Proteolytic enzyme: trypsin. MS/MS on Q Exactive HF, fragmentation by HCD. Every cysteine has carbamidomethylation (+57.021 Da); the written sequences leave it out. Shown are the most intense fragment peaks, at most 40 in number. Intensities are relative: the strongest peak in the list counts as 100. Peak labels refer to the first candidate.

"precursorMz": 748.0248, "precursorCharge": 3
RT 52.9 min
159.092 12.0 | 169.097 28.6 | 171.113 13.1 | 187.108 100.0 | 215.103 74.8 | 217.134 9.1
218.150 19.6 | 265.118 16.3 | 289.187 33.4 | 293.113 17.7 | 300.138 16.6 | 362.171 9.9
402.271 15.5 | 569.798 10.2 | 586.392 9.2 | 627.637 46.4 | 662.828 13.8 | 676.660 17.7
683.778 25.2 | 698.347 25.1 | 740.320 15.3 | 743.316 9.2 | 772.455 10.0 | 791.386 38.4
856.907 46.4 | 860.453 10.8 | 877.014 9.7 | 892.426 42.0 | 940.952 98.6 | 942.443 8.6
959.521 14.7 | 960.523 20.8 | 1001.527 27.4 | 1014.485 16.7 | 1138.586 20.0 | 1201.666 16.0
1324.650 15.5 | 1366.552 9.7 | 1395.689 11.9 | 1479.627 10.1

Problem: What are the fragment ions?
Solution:
y2 +AK	218.150
y3 +A	289.187
y4 +I	402.271
y6 +AI	586.392
y8 +AD	772.455
y11 +GGD	1001.527
y12 +H	1138.586
y12++	569.798
y14 +GE	1324.650
y14++	662.828
y15 +A	1395.689
y15++	698.347
y16++ +W	791.386
y17++ +M	856.907
y18++ +A	892.426
y19++ +P	940.952
y19+++	627.637
y20++ +F	1014.485
y20+++	676.660
b2 +DV	215.103
b3 +F	362.171
a2	187.108
internal-PA	169.097
internal-PAM	300.138
Imm-W	159.092

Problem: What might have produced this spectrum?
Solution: DVFPAMWAGEHGGDADAIIAAK (prob. 99%)